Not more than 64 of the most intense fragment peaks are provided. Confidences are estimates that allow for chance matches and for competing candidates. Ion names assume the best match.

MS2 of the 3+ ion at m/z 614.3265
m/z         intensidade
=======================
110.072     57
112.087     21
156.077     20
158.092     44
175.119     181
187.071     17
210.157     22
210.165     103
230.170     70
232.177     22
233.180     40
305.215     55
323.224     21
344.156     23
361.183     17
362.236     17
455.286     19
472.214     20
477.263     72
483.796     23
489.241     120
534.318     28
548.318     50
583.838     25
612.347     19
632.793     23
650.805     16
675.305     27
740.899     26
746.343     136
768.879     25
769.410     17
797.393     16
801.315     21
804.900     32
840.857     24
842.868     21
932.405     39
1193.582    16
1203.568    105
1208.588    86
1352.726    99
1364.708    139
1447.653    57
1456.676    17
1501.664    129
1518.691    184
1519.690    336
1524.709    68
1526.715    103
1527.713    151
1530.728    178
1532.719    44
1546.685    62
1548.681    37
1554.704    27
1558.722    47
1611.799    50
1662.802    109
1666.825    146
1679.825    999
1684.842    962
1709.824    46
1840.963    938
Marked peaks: 175.119 (y(1)), 361.183 (y(3)), 489.241 (y(4)), 675.305 (y(6)), 746.343 (y(7)), 932.405 (y(9)), 1364.708 (y(10)), 362.236 (b(1)), 477.263 (b(2)), 455.286 (b(3)++), 483.796 (b(4)++), 548.318 (b(5)++), 583.838 (b(6)++), 612.347 (b(7)++), 1352.726 (b(8)), 740.899 (b(9)++), 769.410 (b(10)++), 158.092 (y(1)-NH3), 344.156 (y(3)-NH3), 472.214 (y(4)-NH3), 1840.963 (p), 112.087 (Imm-R-NH3), 305.215 (cleaved tag)
Putative IDs:
- (+304.21)-GDK(+304.21)GEAGEQGER - 99%
Mods: a TMTpro tag on the N-terminus and a TMTpro tag on K3; Share of listed intensity explained: 32%; Cleavages seen: 11 of 11; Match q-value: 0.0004; Neutral mass: 1839.958 Da

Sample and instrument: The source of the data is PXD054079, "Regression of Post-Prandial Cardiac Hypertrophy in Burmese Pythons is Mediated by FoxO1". Source species: Python bivittatus. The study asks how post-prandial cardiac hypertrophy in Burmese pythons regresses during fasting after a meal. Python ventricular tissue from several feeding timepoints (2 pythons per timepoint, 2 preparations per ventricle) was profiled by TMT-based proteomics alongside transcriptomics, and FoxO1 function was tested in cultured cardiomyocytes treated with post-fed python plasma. Conditions of this sample: material: heart ventricle tissue; mixed: pooled feeding timepoints (TMT multiplex). Protease: trypsin. What were the spectra measured on? Q Exactive HF-X. Multiply charged fragments may be listed at their singly charged m/z, since the data were charge-deconvoluted.